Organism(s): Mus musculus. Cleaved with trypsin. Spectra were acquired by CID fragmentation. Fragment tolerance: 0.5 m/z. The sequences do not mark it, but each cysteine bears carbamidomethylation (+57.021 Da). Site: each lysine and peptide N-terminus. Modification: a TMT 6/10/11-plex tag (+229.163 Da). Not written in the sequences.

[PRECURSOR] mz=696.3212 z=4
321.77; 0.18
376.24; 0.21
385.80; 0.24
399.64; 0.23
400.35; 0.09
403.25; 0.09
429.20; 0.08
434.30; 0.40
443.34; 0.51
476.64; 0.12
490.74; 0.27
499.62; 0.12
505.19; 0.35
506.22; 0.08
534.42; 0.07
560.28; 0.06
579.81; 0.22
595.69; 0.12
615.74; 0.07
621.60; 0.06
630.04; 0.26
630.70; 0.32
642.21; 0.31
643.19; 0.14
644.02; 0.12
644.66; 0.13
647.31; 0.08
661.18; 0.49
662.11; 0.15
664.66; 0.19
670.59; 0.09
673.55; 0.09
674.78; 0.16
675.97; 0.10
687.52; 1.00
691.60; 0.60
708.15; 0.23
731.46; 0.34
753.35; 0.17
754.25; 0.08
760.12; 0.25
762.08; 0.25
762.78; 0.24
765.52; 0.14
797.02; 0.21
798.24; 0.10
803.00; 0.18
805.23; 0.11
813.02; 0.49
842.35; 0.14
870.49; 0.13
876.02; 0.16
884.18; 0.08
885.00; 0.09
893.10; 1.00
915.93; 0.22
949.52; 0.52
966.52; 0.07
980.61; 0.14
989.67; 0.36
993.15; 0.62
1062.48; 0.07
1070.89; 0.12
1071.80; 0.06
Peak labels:
376.24: y1
505.19: y2
642.21: y3
321.77: y3(2+)
805.23: y4
403.25: y4(2+)
476.64: y5(2+)
731.46: y9(2+)
813.02: y10(2+)
893.10: y11(2+)
595.69: y11(3+)
949.52: y12(2+)
993.15: y13(2+)
708.15: y14(3+)
399.64: b5(2+)
443.34: b6(2+)
499.62: b7(2+)
579.81: b8(2+)
762.08: b11(2+)
842.35: b12(2+)
915.93: b13(2+)
989.67: b14(2+)
1070.89: b15(2+)
760.12: b16(3+)
753.35: b11-H2O(2+)
661.18: b4 or b9(2+)
506.22: y2+i
Candidate: STQDHSLCYSDCFFYHEK
Conf.: high, 99%
Alternative assignments: none in contention
Mods: only the fixed ones | Molecular formula: C117[13C]8H178N28[15N]2O38S2 | Monoisotopic mass: 2781.2569 Da | Precursor error: -0.4 ppm | Explained intensity: 55% | Bond coverage: 13 of 17